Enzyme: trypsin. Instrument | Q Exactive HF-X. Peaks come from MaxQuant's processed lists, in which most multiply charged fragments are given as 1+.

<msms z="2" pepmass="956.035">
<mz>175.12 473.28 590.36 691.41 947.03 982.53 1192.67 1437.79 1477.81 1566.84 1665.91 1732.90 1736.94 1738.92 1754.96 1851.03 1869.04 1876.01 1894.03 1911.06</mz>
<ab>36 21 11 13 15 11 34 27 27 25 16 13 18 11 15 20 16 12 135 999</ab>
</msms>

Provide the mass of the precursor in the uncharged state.
In daltons, 1910.055, from (m/z − 1.00728) × 2.

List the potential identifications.
(+304.21)-EREPLPSPVEQVAR (prob. 99%)

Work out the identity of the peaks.
y1 at 175.12; y4 at 473.28; y9 at 982.53; y11 at 1192.67; y13 at 1477.81; b2 at 590.36; b11 at 1566.84; b12 at 1665.91; b13 at 1736.94; a3 at 691.41; parent-H2O^2 at 947.03; parent at 1911.06

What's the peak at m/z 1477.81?
m/z: 1477.81 | Ion: y13 | Description: the last 13 residues (REPLPSPVEQVAR), charge 1+

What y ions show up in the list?
y1, y4, y9, y11 and y13.

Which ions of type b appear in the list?
b2, b11, b12 and b13.